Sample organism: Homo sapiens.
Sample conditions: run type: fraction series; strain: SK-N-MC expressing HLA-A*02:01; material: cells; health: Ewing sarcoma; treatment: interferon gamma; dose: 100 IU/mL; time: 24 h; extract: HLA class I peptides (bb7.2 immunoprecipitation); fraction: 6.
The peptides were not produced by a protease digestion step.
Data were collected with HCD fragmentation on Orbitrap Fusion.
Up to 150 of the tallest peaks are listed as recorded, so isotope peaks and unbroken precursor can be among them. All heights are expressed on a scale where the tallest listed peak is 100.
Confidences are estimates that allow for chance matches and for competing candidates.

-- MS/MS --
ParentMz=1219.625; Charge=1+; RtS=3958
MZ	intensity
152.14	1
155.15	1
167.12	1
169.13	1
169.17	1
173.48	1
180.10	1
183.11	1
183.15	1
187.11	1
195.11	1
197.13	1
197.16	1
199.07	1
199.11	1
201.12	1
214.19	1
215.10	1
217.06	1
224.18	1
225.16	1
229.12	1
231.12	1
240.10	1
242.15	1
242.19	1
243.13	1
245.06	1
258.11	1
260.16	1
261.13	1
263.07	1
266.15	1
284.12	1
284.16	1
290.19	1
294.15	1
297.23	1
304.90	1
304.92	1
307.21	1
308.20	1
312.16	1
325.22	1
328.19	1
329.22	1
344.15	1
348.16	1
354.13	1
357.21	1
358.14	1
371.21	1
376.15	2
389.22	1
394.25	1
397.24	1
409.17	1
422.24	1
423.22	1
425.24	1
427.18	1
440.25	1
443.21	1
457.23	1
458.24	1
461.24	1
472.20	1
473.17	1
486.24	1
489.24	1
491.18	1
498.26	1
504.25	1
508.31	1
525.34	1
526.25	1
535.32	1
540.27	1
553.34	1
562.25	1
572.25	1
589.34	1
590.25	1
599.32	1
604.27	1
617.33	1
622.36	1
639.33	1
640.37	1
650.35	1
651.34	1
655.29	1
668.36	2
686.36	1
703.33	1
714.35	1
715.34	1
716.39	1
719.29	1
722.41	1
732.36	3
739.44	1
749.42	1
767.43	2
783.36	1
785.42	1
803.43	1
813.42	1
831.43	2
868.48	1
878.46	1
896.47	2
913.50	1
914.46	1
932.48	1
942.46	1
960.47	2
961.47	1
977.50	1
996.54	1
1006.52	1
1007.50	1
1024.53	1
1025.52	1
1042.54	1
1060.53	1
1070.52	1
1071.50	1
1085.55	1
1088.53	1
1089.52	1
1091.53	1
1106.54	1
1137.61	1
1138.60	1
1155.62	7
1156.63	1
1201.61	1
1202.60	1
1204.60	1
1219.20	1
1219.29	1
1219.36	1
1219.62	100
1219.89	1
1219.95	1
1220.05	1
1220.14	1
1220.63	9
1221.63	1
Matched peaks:
mz,ion
260.16,y2 +QL
716.39,y6
1091.53,y9 +LM[Oxidation]D
242.19,b2 +KL
389.22,b3 +M[Oxidation]
504.25,b4 +D
617.33,b5 +L
732.36,b6 +D
831.43,b7 +V
960.47,b8 +E
1088.53,b9 +Q
242.15,y2-H2O
325.22,b3-CH4SO
440.25,b4-CH4SO
553.34,b5-CH4SO
599.32,b5-H2O
668.36,b6-CH4SO
714.35,b6-H2O
715.34,b6-NH3
767.43,b7-CH4SO
813.42,b7-H2O
896.47,b8-CH4SO
942.46,b8-H2O
1024.53,b9-CH4SO
1070.52,b9-H2O
1071.50,b9-NH3
214.19,a2
589.34,a5
803.43,a7
932.48,a8
1060.53,a9
1155.62,precursor-CH4SO
1201.61,precursor-H2O
1202.60,precursor-NH3
1219.62,precursor
328.19,int(LDV)
344.15,int(DLD)
376.15,int(LM[Oxidation]D)
443.21,int(DLDV)
457.23,int(LDVE)
472.20,int(DVEQ)
489.24,int(LM[Oxidation]DL)
491.18,int(M[Oxidation]DLD)
961.47,b8+i
1156.63,precursor-CH4SO+i
Assignment: KLM[Oxidation]DLDVEQL
Probability: 99%
Modified residues: oxidation on M3
Chemical formula: C52H90N12O19S
Explained intensity: 78%
Observed mass: 1218.618 Da
Order not fixed by the main ion series: none